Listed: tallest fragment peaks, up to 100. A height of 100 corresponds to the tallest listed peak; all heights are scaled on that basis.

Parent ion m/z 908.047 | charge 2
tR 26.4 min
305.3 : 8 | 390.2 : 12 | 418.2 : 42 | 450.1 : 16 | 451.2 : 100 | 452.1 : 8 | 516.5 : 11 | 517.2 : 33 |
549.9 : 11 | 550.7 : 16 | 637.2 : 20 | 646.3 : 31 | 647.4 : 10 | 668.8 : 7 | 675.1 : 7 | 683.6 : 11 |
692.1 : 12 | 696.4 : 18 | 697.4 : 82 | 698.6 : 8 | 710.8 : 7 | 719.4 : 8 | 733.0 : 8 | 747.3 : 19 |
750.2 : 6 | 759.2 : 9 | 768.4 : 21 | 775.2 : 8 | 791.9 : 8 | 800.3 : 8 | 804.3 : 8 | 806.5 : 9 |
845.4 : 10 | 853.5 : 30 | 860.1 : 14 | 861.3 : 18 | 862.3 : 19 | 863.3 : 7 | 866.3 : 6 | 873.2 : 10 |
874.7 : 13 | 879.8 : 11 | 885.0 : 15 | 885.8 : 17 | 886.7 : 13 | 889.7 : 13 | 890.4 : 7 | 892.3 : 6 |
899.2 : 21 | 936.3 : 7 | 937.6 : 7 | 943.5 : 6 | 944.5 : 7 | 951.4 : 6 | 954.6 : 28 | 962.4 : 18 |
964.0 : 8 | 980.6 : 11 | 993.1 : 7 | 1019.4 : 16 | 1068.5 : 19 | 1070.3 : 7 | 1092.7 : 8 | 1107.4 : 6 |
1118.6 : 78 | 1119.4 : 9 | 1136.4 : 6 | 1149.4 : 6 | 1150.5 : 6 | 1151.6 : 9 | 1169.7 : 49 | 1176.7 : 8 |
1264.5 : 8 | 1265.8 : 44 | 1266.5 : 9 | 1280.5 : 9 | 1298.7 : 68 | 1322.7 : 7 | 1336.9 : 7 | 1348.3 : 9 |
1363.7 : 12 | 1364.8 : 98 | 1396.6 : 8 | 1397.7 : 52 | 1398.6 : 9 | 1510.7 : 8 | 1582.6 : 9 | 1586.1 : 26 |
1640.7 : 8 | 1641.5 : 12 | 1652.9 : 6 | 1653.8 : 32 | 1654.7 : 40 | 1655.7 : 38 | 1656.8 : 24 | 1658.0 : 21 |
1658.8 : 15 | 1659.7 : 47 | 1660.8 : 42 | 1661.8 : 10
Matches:
- (+304.21)-LVETNTGVFVK(+304.21), 99%
Matched intensity: 52% | Bond coverage: 10 of 10 | Residues whose order the peaks leave open: none
Fragment ions: 390.2 [a1+]; 418.2 [b1+]; 451.2 [y1+]; 452.1 [y1+ isotope]; 517.2 [b2+]; 646.3 [b3+]; 647.4 [b3+ isotope]; 697.4 [y3+]; 698.6 [y3+ isotope]; 719.4 [a4+]; 747.3 [b4+]; 853.5 [y5+]; 861.3 [b5+]; 899.2 [precursor-H2O++]; 937.6 [y6-NH3+]; 944.5 [b6-H2O+]; 954.6 [y6+]; 962.4 [b6+]; 1019.4 [b7+]; 1068.5 [y7+]; 1118.6 [b8+]; 1119.4 [b8+ isotope]; 1151.6 [y8-H2O+]; 1169.7 [y8+]; 1265.8 [b9+]; 1298.7 [y9+]; 1336.9 [a10+]; 1364.8 [b10+]; 1397.7 [y10+]; 1398.6 [y10+ isotope]

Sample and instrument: The sample material stems from Saccharomyces cerevisiae. The enzyme used for digestion was trypsin. The spectra were recorded with CID fragmentation. Fragments were measured at unit resolution, so match them within 0.5 m/z.